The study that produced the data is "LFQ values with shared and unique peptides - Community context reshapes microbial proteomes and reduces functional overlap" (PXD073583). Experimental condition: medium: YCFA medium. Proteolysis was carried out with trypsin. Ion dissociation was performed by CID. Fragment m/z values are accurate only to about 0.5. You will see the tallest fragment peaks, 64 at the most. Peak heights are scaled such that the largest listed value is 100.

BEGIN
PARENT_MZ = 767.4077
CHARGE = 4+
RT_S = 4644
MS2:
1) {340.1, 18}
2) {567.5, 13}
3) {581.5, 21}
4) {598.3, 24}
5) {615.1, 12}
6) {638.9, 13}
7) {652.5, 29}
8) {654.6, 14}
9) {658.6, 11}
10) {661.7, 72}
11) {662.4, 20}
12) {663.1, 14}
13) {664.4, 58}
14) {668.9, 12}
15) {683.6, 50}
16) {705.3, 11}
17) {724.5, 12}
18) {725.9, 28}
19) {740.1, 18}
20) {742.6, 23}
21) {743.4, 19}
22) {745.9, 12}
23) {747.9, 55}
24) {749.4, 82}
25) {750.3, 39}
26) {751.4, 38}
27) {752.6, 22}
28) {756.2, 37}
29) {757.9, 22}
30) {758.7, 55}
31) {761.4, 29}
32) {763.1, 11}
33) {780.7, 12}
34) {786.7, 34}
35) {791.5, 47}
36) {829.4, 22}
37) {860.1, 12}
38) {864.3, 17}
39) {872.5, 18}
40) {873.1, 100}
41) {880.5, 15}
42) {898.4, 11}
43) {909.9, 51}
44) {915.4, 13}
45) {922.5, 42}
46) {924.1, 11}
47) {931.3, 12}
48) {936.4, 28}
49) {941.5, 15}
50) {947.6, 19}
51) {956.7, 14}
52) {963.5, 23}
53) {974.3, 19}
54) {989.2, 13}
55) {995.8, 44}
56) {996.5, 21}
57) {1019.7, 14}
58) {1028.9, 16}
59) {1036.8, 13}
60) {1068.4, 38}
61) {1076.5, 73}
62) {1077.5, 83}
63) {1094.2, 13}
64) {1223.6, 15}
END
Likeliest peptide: ILIPLINEGIFVYSEGISDIEGIDTAM(+15.99)K - 99%
Elemental formula: C139H224N30O45S
Theoretical neutral mass: 3065.5883 Da
Precursor error: +4.4 ppm
Intensity explained: 33%
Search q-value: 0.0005
Organism: Butyrivibrio fibrisolvens
Neutral mass: 3065.602 Da
Residues whose order the peaks leave open: P4-G9, G16-I17, S18-I20, E21-K28
Matched peaks: y16++ 873.1, b10+ 1076.5, y14++ 747.9, y13++ 683.6, y15++ 791.5, y18++ 995.8, y17++ 922.5, b14++ 786.7, b17++ 936.4, y11++ 598.3, b9+ 963.5, b3+ 340.1, b11+ 1223.6, b20++ 1094.2, p-H2O++++ 763.1